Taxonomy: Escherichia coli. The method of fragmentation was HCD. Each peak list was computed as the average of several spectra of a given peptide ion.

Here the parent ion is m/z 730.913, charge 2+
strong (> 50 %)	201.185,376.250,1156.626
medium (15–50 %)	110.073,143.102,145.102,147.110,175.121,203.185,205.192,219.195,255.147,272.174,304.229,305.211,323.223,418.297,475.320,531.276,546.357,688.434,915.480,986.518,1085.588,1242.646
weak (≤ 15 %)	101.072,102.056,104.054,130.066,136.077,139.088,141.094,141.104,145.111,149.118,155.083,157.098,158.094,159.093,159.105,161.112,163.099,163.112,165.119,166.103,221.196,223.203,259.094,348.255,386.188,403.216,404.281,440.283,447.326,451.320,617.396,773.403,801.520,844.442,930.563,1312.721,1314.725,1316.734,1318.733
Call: [+304.2054]-AVAAALEQMPR (prob. 0.99)
Bonds covered: 10 of 10 | Protein's organism: Escherichia coli
Labelled peaks: imm(Q) = 101.072 | imm(E) = 102.056 | imm(M) = 104.054 | y1-NH3 = 158.094 | y1 = 175.121 | y2-NH3 = 255.147 | y2 = 272.174 | intact tag = 305.211 | a1 = 348.255 | b1 = 376.250 | y3-NH3 = 386.188 | y3 = 403.216 | a2 = 447.326 | b2 = 475.320 | y4 = 531.276 | b3 = 546.357 | b4 = 617.396 | b5 = 688.434 | y6 = 773.403 | b6 = 801.520 | y7 = 844.442 | y8 = 915.480 | b7 = 930.563 | y9 = 986.518 | y10 = 1085.588